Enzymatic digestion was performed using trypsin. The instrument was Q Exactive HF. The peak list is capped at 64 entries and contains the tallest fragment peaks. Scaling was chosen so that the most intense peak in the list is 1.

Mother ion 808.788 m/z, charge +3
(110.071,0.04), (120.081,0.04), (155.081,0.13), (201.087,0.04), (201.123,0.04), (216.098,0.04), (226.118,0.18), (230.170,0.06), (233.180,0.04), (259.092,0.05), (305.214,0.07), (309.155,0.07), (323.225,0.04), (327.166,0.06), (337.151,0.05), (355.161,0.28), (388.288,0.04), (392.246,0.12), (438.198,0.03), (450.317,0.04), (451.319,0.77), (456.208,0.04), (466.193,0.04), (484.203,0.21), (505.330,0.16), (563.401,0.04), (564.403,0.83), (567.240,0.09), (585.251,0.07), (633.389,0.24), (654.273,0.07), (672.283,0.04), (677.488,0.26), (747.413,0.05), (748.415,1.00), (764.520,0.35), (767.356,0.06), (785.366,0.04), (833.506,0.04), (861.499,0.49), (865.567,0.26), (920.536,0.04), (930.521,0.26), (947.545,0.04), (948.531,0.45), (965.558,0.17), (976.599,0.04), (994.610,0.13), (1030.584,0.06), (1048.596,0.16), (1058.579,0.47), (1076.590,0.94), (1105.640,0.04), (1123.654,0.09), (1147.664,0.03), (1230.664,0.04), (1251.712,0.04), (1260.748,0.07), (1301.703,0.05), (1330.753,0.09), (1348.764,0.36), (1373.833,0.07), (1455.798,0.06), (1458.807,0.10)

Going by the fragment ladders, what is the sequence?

Precursor m/z = 808.788, charge = 3+, neutral mass = 2423.342 Da.

Reading from the C-terminal end, the y series starts at water plus a proton (19.018):
y1 451.319: +432.301 = K(+304.21)
y2 564.403: +113.084 = L/I
y3 677.488: +113.085 = L/I
y4 764.520: +87.032 = S
y5 865.567: +101.047 = T
y6 994.610: +129.043 = E
y7 1123.654: +129.044 = E
y? 1251.712: +128.058 = tentatively Q, or A + G, order unknown
y? 1348.764: +97.052 = P
Last y -> MH+ (whole peptide): 1075.59 = an unassigned stretch

From a start of one proton (1.007), the b ions read from the N-terminal end:
b1 392.246: +391.239 = S with the terminal +304.21
b2 505.330: +113.084 = L/I
b3 633.389: +128.059 = Q
b4 748.415: +115.026 = D
b5 861.499: +113.084 = L/I
b6 948.531: +87.032 = S
b7 1076.590: +128.059 = Q
b9 1230.664: +154.074 = tentatively G + P, order unknown
b10 1301.703: +71.039 = A

Between the cleavages of b 1230.664 and y 1251.712, by the precursor mass: 57.02 = G

Sequence matched: [+304.2071]-SLQDLSQPGAEETSLLK[+304.2071] (theoretical mass 2423.340 Da). These steps cannot tell L from I.

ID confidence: confident
Peaks accounted for: y1 = 451.32 | y2 = 564.40 | y3 = 677.49 | y4 = 764.52 | y5 = 865.57 | y6 = 994.61 | y7 = 1123.65 | y9 = 1251.71 | y10 = 1348.76 | b1 = 392.25 | b2 = 505.33 | b3 = 633.39 | b4 = 748.42 | b5 = 861.50 | b6 = 948.53 | b7 = 1076.59 | b9 = 1230.66 | b10 = 1301.70 | y6-18 = 976.60 | y7-18 = 1105.64 | y10-18 = 1330.75 | y11-18 = 1458.81 | b6-18 = 930.52 | b7-18 = 1058.58 | a5 = 833.51 | a6 = 920.54 | a7 = 1048.60 | internal PG = 155.08 | internal AE = 201.09 | internal LS = 201.12 | internal SQ = 216.10 | internal QP = 226.12 | internal EE = 259.09 | internal PGAE = 355.16 | internal PGAEE = 484.20 | internal PGAEET = 585.25 | intact tag = 305.21